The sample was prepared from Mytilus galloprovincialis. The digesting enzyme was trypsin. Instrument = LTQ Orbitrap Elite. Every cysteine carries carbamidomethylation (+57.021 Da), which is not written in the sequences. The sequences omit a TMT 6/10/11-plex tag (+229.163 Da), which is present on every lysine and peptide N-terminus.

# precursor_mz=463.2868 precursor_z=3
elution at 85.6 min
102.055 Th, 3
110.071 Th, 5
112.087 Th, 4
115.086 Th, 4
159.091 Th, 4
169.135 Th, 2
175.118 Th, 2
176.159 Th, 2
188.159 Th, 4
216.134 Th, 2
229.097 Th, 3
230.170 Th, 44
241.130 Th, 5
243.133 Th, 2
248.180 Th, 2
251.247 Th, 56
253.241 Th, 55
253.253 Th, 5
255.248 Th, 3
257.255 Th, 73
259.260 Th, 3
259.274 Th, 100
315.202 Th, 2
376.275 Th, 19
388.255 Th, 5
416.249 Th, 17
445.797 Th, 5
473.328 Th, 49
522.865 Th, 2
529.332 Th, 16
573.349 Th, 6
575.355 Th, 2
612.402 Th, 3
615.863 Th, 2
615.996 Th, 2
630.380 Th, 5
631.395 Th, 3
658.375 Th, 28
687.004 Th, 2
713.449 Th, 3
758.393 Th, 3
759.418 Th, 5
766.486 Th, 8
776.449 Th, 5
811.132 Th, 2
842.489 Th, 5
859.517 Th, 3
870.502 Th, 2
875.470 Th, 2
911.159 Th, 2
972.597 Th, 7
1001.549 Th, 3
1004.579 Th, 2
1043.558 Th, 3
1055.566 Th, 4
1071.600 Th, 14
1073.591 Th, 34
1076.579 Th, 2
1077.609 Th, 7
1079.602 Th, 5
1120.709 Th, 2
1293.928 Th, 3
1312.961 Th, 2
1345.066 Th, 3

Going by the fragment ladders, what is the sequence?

Neutral mass 1386.839 Da (precursor m/z 463.2868, 3+).

y ladder as read from the C-terminus, with water plus a proton (19.018) as the base:
y1 376.275: +357.257 = K(+229.16)
y2 473.328: +97.053 = P
y 859.517: +386.189 = a stretch that the mass alone does not identify
y 972.597: +113.080 = L/I
Gap between the last y ion and the whole peptide (MH+): 415.25 = W with the terminal +229.16

With a proton (1.007) as the starting point, the b ladder from the N-terminus reads:
b1 416.249: +415.242 = W with the terminal +229.16
b2 529.332: +113.083 = L/I
b3 658.375: +129.043 = E
b4 759.418: +101.043 = T
Spacing between the final b ion and MH+ minus water: 610.42 = a stretch that the mass alone does not identify

From b 759.418, y 473.328 and the neutral mass: 156.11 = R

The spectrum matches WLETRPK, whose calculated mass is 1386.839 Da. The steps do not tell L from I, so the letters chosen there are not shown by the ladders.

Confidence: 99%
Peak annotations: 376.275 -> y1 | 473.328 -> y2 | 859.517 -> y5 | 972.597 -> y6 | 416.249 -> b1 | 529.332 -> b2 | 658.375 -> b3 | 759.418 -> b4 | 612.402 -> y3-NH3 | 713.449 -> y4-NH3 | 842.489 -> y5-NH3 | 388.255 -> a1 | 630.380 -> a3 | 102.055 -> imm E | 112.087 -> imm R-NH3 | 159.091 -> imm W | 230.170 -> whole tag